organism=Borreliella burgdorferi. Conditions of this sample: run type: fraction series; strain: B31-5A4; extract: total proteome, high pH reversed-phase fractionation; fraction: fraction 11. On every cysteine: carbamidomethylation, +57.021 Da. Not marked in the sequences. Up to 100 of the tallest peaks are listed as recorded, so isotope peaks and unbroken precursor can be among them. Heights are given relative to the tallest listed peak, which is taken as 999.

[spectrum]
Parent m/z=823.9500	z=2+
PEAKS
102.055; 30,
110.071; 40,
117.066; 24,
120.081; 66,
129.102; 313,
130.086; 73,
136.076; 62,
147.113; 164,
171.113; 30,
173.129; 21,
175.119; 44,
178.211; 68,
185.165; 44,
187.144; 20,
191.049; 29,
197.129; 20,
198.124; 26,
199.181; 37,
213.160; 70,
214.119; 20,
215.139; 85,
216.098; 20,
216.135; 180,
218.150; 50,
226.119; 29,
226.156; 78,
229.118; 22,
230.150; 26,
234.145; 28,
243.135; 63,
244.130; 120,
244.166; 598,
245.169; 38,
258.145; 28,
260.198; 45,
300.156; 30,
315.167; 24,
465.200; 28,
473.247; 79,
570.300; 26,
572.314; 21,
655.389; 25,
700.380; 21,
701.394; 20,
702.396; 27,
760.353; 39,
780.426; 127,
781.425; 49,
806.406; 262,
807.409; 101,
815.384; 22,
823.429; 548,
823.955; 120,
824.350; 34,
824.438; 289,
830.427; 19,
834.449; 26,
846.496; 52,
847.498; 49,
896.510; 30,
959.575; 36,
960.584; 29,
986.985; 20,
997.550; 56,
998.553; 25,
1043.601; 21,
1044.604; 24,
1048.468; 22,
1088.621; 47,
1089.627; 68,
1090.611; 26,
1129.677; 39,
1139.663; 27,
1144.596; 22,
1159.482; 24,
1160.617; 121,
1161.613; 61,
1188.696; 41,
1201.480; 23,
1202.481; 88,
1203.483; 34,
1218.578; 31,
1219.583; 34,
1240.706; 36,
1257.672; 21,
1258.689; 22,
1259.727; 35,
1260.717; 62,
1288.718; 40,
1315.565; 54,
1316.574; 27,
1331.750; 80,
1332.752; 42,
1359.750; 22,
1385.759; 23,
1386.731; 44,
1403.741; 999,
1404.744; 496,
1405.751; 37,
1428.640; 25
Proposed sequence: N[Deamidated]LAEIVN[Deamidated]KLYKDPK
Probability correct: 90%
Runners-up: none found
Mods: deamidation on N1 and deamidation on N7
Elemental formula: C75H123N17O24
Precursor error: -4.4 ppm
Share of listed intensity explained: 46%
Stretches of unproven order: N1-L2, E4-L9
Fragment assignments:
m/z 1403.741: b12
m/z 244.166: y2
m/z 1404.744: b12 13C
m/z 129.102: y1-H2O
m/z 147.113: y1
m/z 1160.617: b10
m/z 823.955: parent(2+)
m/z 226.156: y2-H2O
m/z 130.086: y1-NH3
m/z 1260.717: a11
m/z 136.076: Imm-Y
m/z 1161.613: b10 13C
m/z 997.550: b9
m/z 1386.731: b12-NH3
m/z 1288.718: b11
m/z 245.169: y2 13C
m/z 1405.751: b12 13C2
m/z 102.055: Imm-E
m/z 300.156: b3
m/z 998.553: b9 13C
m/z 229.118: b2
m/z 701.394: y12-NH3(2+)